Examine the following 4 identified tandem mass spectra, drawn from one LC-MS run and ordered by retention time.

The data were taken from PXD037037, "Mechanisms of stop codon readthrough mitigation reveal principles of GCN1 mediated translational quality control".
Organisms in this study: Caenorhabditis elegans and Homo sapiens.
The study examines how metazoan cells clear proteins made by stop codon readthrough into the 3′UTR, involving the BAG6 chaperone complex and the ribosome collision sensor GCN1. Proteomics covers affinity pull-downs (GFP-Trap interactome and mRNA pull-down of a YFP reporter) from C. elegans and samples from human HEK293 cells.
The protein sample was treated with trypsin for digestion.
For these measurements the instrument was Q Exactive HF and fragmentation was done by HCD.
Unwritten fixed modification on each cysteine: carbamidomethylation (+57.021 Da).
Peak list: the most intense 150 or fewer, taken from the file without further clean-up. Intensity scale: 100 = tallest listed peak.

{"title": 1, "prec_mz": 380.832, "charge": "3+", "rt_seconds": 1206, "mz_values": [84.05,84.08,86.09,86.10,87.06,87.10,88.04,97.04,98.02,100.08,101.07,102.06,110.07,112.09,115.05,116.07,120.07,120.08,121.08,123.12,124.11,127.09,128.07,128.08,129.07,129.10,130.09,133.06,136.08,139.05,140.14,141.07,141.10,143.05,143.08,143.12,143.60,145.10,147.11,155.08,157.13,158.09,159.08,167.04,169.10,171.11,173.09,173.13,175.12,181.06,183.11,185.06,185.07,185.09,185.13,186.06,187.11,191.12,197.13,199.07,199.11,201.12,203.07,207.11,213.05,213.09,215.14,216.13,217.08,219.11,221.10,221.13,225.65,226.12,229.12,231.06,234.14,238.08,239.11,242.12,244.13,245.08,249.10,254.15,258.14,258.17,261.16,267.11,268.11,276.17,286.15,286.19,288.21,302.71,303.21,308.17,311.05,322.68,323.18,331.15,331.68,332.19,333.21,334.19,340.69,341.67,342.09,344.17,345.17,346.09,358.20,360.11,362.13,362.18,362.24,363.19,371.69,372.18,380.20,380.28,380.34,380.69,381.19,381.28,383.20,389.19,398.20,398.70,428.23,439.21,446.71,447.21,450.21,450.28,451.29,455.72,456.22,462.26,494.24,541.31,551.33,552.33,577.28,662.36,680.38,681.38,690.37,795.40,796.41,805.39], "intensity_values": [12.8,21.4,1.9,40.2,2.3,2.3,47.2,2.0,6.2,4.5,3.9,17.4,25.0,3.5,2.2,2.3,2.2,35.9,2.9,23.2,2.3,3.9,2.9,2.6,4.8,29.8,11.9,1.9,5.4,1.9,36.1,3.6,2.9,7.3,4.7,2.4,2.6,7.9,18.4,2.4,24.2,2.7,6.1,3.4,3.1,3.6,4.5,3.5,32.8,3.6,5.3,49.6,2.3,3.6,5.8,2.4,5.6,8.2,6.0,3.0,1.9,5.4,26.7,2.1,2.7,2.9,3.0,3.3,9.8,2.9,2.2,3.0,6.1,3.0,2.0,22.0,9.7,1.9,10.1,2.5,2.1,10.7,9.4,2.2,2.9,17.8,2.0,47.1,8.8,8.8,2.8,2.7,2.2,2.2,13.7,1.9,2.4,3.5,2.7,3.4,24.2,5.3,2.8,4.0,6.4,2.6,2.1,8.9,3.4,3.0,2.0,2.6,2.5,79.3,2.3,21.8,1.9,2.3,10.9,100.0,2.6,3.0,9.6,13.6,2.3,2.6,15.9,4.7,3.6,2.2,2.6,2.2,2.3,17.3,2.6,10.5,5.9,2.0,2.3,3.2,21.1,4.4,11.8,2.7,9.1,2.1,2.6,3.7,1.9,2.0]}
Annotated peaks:
m/z 175.12: y1 +R
m/z 303.21: y2 +K
m/z 450.28: y3 +F
m/z 225.65: y3²⁺
m/z 551.33: y4 +T
m/z 276.17: y4²⁺
m/z 680.38: y5 +E
m/z 340.69: y5²⁺
m/z 795.40: y6 +D
m/z 398.20: y6²⁺
m/z 455.72: y7²⁺ +D
m/z 231.06: b2 +DD
m/z 346.09: b3 +D
m/z 158.09: y1-NH3
m/z 286.19: y2-NH3
m/z 143.60: y2-NH3²⁺
m/z 662.36: y5-H2O
m/z 331.68: y5-H2O²⁺
m/z 389.19: y6-H2O²⁺
m/z 446.71: y7-H2O²⁺
m/z 213.05: b2-H2O
m/z 88.04: a1
m/z 203.07: a2
m/z 342.09: int. DDE-H2O
m/z 360.11: int. DDE
m/z 84.05: Imm-E-H2O
m/z 84.08: Imm-K-NH3
m/z 102.06: Imm-E
m/z 112.09: Imm-R-NH3
m/z 120.08: Imm-F
m/z 121.08: Imm-F iso1
m/z 332.19: y5-H2O²⁺ iso1
m/z 398.70: y6²⁺ iso1
m/z 447.21: y7-H2O²⁺ iso1
m/z 451.29: y3 iso1
m/z 456.22: y7²⁺ iso1
m/z 552.33: y4 iso1
m/z 681.38: y5 iso1
m/z 796.41: y6 iso1
ID: DDDDETFKR
Certainty: very strong

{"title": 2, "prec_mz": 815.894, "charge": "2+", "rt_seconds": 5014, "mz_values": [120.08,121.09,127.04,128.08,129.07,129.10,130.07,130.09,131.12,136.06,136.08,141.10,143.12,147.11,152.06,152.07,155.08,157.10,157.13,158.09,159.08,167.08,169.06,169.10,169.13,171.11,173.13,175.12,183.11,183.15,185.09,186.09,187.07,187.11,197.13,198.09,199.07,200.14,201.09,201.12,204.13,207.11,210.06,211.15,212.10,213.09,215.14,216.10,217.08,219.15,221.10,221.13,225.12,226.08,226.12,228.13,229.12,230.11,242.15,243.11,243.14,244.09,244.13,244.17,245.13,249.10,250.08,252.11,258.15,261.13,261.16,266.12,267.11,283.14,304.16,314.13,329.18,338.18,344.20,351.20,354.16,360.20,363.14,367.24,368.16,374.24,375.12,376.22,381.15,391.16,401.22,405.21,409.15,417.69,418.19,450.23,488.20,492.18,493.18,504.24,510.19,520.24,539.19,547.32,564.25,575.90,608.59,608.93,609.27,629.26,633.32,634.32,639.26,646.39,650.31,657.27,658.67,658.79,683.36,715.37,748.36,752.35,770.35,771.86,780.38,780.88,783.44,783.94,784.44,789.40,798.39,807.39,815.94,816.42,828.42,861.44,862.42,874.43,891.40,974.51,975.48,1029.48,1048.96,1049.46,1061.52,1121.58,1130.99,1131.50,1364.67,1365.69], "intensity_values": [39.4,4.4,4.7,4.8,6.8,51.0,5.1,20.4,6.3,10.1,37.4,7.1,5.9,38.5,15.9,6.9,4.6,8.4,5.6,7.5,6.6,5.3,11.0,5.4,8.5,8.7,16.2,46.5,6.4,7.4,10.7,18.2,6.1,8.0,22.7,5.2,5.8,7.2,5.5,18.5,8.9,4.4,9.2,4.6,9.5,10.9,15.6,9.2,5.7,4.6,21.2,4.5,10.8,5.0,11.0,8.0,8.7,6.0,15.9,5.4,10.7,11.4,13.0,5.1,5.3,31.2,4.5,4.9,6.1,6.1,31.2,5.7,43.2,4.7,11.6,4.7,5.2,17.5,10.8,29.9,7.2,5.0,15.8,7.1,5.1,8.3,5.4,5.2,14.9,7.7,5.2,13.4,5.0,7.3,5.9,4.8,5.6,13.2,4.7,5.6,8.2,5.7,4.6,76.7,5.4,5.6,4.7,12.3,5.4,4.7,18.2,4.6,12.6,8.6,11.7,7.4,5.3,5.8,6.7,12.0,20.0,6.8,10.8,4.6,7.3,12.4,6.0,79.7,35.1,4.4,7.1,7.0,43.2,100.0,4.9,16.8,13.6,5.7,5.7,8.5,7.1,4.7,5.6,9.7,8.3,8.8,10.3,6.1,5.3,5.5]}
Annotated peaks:
m/z 147.11: y1 +K
m/z 261.16: y2 +N
m/z 374.24: y3 +I
m/z 633.32: y6 +GSD
m/z 748.36: y7 +D
m/z 861.44: y8 +I
m/z 974.51: y9 +I
m/z 1121.58: y10 +F
m/z 1364.67: y12 +NE
m/z 267.11: b2 +EH
m/z 381.15: b3 +N
m/z 510.19: b4 +E
m/z 657.27: b5 +F
m/z 770.35: b6 +I
m/z 629.26: b11²⁺
m/z 129.10: y1-H2O
m/z 130.09: y1-NH3
m/z 244.13: y2-NH3
m/z 249.10: b2-H2O
m/z 363.14: b3-H2O
m/z 492.18: b4-H2O
m/z 639.26: b5-H2O
m/z 752.35: b6-H2O
m/z 375.12: int. DGSD
m/z 391.16: int. NEF
m/z 120.08: Imm-F
m/z 121.09: Imm-F iso1
m/z 493.18: b4-H2O iso1
m/z 634.32: y6 iso1
ID: EHNEFIIDGSDINK
Certainty: very strong
Likely co-fragmented peptide: ELEAQGLELEDSGNK, charge 2, m/z 816.39; its peaks: b2 243.14, y4 405.21, y5 520.24, y8 891.40, y10 1061.52

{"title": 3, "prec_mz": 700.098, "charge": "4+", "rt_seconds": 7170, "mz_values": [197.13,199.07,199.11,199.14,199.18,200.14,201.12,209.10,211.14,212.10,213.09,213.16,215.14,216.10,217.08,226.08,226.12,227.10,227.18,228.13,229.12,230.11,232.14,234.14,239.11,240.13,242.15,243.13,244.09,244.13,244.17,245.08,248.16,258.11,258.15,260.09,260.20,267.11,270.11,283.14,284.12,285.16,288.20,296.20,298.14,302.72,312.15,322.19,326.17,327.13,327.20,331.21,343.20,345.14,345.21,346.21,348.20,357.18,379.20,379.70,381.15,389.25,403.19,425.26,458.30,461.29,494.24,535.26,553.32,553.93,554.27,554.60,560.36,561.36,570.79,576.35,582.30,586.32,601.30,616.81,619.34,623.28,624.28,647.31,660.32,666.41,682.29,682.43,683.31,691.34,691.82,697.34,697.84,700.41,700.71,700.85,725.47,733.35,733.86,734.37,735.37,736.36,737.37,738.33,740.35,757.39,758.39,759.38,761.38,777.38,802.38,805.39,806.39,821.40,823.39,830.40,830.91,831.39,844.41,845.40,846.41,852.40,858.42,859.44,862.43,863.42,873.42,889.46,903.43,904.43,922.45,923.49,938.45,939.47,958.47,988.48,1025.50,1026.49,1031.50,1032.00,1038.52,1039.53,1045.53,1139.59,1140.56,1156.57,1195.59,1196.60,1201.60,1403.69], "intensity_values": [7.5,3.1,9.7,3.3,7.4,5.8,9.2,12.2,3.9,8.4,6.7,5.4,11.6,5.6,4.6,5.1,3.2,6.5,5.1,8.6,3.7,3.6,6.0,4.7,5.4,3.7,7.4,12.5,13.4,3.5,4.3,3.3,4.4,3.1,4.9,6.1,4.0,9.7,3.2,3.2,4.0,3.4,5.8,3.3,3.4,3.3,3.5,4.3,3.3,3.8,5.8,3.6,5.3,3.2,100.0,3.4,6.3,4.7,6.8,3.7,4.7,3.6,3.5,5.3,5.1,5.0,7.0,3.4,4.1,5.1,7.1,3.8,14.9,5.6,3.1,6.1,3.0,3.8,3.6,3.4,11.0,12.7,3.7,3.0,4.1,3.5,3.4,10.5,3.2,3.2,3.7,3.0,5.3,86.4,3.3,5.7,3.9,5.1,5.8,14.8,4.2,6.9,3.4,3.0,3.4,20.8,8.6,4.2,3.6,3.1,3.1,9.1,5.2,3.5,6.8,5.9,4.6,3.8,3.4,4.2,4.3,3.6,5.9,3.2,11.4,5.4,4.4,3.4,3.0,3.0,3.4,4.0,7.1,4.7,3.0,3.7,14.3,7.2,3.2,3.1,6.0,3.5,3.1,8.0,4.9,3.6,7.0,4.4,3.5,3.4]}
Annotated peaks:
m/z 288.20: y2 +LR
m/z 389.25: y3 +T
m/z 619.34: y5 +TE
m/z 734.37: y6 +D
m/z 862.43: y7 +Q
m/z 1025.50: y8 +Y
m/z 1195.59: y10 +GI
m/z 1403.69: y12 +AH
m/z 852.40: y14²⁺ +HY
m/z 938.45: y16²⁺ +AT
m/z 1031.50: y18²⁺ +SV
m/z 844.41: y22³⁺
m/z 267.11: b2 +HE
m/z 381.15: b3 +N
m/z 494.24: b4 +I
m/z 623.28: b5 +E
m/z 736.36: b6 +L
m/z 823.39: b7 +S
m/z 697.84: b12²⁺
m/z 733.35: b13²⁺ +A
m/z 830.40: b15²⁺ +HG
m/z 553.93: b15³⁺
m/z 845.40: y7-NH3
m/z 805.39: b7-H2O
m/z 403.19: b7-H2O²⁺
m/z 821.40: b15-H2O²⁺
m/z 239.11: a2
m/z 240.13: int. SVA-H2O
m/z 258.15: int. SVA
m/z 327.13: int. QDT-H2O
m/z 345.14: int. QDT
m/z 357.18: int. ENI
m/z 554.27: b15³⁺ iso1
m/z 554.60: b15³⁺ iso2
m/z 624.28: b5 iso1
m/z 733.86: b13²⁺ iso1
m/z 735.37: y6 iso1
m/z 737.37: b6 iso1
m/z 830.91: b15²⁺ iso1
m/z 846.41: y7-NH3 iso1
m/z 1032.00: y18²⁺ iso1
m/z 1196.60: y10 iso1
ID: HENIELSVATHYAHGIYQDTETLR
Certainty: very strong

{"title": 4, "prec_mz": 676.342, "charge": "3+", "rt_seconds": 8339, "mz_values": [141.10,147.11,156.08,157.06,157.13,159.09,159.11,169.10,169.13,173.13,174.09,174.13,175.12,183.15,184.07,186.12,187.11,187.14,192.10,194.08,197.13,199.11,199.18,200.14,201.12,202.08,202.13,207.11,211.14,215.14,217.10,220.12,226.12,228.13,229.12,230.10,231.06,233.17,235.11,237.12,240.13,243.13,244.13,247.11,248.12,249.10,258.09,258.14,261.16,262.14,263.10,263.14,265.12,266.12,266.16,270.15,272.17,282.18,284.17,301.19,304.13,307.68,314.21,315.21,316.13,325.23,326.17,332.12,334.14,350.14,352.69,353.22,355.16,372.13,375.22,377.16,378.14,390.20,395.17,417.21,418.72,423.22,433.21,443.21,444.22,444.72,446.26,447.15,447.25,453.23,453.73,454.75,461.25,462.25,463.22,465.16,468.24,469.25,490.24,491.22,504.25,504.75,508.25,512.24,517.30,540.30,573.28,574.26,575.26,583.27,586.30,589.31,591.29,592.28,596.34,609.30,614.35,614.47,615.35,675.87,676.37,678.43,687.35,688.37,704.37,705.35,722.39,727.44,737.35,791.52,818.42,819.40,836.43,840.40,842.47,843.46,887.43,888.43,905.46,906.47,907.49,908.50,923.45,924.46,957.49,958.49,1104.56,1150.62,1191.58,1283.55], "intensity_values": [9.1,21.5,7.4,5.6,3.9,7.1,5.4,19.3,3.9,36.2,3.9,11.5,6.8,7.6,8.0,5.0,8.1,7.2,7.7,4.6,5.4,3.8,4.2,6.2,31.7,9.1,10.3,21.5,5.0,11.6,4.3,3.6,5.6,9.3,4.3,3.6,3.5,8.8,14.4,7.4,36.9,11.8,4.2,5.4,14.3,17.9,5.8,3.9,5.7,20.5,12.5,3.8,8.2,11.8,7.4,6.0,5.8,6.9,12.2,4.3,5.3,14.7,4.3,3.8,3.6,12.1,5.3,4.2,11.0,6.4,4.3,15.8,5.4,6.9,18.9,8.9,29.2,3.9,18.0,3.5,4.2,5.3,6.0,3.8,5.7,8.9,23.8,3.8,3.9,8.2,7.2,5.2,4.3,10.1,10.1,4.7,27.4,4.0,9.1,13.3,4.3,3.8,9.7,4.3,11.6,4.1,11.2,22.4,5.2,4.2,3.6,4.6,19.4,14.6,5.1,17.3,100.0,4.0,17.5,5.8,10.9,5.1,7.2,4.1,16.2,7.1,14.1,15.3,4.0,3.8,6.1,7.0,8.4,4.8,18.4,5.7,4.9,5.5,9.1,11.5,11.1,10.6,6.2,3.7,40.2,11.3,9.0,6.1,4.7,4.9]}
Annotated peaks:
m/z 147.11: y1 +K
m/z 262.14: y2 +D
m/z 375.22: y3 +L
m/z 446.26: y4 +A
m/z 517.30: y5 +A
m/z 614.35: y6 +P
m/z 307.68: y6²⁺
m/z 727.44: y7 +L
m/z 842.47: y8 +D
m/z 957.49: y9 +D
m/z 1104.56: y10 +F
m/z 1191.58: y11 +S
m/z 266.12: b2 +QH
m/z 395.17: b3 +E
m/z 508.25: b4 +I
m/z 609.30: b5 +T
m/z 722.39: b6 +L
m/z 836.43: b7 +N
m/z 418.72: b7²⁺
m/z 923.45: b8 +S
m/z 244.13: y2-H2O
m/z 596.34: y6-H2O
m/z 248.12: b2-H2O
m/z 249.10: b2-NH3
m/z 377.16: b3-H2O
m/z 378.14: b3-NH3
m/z 490.24: b4-H2O
m/z 491.22: b4-NH3
m/z 591.29: b5-H2O
m/z 592.28: b5-NH3
m/z 704.37: b6-H2O
m/z 705.35: b6-NH3
m/z 352.69: b6-H2O²⁺
m/z 818.42: b7-H2O
m/z 819.40: b7-NH3
m/z 905.46: b8-H2O
m/z 453.23: b8-H2O²⁺
m/z 1283.55: b11-NH3
m/z 141.10: int. PA-CO
m/z 169.10: int. PA
m/z 174.09: int. NS-CO
m/z 183.15: int. LP-CO
m/z 184.07: int. NS-H2O
m/z 187.14: int. IT-CO
m/z 197.13: int. IT-H2O
m/z 200.14: int. LN-CO
m/z 201.12: int. DL-CO
m/z 202.08: int. NS
m/z 207.11: int. SF-CO
m/z 211.14: int. LP
m/z 215.14: int. IT
m/z 217.10: int. SF-H2O
m/z 228.13: int. LN
m/z 229.12: int. DL
m/z 231.06: int. DD
m/z 235.11: int. SF
m/z 240.13: int. PAA
m/z 243.13: int. EI
m/z 263.10: int. FD
m/z 282.18: int. LPA
m/z 326.17: int. DLP
m/z 353.22: int. LPAA
m/z 465.16: int. SFDD
m/z 468.24: int. PAALD
m/z 202.13: int. DL-CO iso1
m/z 453.73: b8-H2O²⁺ iso1
m/z 469.25: int. PAALD iso1
m/z 615.35: y6 iso1
m/z 924.46: b8 iso1
m/z 958.49: y9 iso1
ID: QHEITLNSFDDLPAALDK
Certainty: very strong